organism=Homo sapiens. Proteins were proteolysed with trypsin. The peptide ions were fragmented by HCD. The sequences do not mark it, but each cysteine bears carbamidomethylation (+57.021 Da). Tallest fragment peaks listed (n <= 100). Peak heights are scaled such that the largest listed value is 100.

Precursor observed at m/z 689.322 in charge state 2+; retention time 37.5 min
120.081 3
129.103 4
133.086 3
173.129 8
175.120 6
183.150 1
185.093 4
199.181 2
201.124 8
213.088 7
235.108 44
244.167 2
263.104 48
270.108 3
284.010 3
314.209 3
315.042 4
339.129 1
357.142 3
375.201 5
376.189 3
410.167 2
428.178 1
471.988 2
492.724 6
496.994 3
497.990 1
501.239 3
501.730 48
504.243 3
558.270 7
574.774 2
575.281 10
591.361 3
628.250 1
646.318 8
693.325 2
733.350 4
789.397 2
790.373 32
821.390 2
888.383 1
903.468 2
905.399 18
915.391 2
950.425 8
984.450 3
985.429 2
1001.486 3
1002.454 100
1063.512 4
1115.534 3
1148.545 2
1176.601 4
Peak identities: 175.120 y1+, 375.201 y3+, 504.243 y4+, 575.281 y5+, 646.318 y6+, 733.350 y7+, 790.373 y8+, 905.399 y9+, 1002.454 y10+, 501.730 y10++, 1115.534 y11+, 558.270 y11++, 263.104 b2+, 376.189 b3+, 984.450 y10-H2O+, 492.724 y10-H2O++, 985.429 b10-H2O+, 235.108 a2+, 185.093 internal PD-CO, 213.088 internal PD, 270.108 internal PDG, 357.142 internal PDGS, 428.178 internal PDGSA, 120.081 imm F
Best candidate: DFLPDGSAAQ[Deamidated]AER (99%)
PTMs: deamidation on Q10
Molecular formula: C58H88N16O23
Calculated monoisotopic mass: 1376.6208 Da
Intensity explained: 80%
Cleavages seen: 10 of 12